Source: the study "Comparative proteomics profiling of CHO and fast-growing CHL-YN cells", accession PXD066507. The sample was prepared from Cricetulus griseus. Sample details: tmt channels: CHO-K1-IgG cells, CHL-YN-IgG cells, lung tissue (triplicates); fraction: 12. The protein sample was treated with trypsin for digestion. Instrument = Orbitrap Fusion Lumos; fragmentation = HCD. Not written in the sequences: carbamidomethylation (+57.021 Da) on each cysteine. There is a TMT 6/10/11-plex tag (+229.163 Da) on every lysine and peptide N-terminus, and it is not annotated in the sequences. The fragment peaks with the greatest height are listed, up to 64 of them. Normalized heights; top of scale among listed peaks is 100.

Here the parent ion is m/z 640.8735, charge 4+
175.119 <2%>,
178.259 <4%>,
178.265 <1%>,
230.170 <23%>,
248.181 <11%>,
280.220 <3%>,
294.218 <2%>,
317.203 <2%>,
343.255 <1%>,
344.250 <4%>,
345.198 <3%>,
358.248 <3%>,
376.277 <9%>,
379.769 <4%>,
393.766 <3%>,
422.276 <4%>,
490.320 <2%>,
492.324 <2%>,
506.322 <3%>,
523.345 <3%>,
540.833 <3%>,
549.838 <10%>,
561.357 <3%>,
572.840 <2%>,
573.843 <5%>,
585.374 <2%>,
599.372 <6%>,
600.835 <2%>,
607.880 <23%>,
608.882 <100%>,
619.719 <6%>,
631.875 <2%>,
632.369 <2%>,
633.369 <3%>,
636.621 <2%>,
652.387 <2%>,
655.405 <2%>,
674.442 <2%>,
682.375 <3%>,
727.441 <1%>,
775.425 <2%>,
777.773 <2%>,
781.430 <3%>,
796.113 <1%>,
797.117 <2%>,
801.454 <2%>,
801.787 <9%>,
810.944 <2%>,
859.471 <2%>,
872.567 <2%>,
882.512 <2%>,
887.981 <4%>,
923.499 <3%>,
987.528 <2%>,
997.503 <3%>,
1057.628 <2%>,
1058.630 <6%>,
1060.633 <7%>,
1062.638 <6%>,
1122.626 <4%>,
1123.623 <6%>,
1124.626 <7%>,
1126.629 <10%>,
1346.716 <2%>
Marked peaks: y1 +K = 376.277, y2 +F = 523.345, y3 +E = 652.387, y4 +E = 781.430, y6 +SE = 997.503, y9(2+) +PLR = 682.375, y11(2+) +SV = 775.425, y12(2+) +A = 810.944, y13(2+) +P = 859.471, y14(2+) +G = 887.981, y15(2+) +A = 923.499, y16(2+) +Q = 987.528, b1(2+) +K = 294.218, b2(2+) +Q = 358.248, b3(2+) +A = 393.766, b4(2+) +G = 422.276, b6(2+) +PA = 506.322, b7(2+) +S = 549.838, b8(2+) +V = 599.372, y9-17 = 1346.716, b7-18(2+) = 540.833, precursor-17(4+) = 636.621, cleaved tag = 230.170
Leading candidate: KQAGPASVPLRSEEEFK
Confidence in the match: 0.99
Precursor error: +0.8 ppm | Intensity explained: 27% | Bonds covered: 13 of 16 | Observed mass: 2559.465 Da | Residues the ladder does not order: P9-R11, S12-E13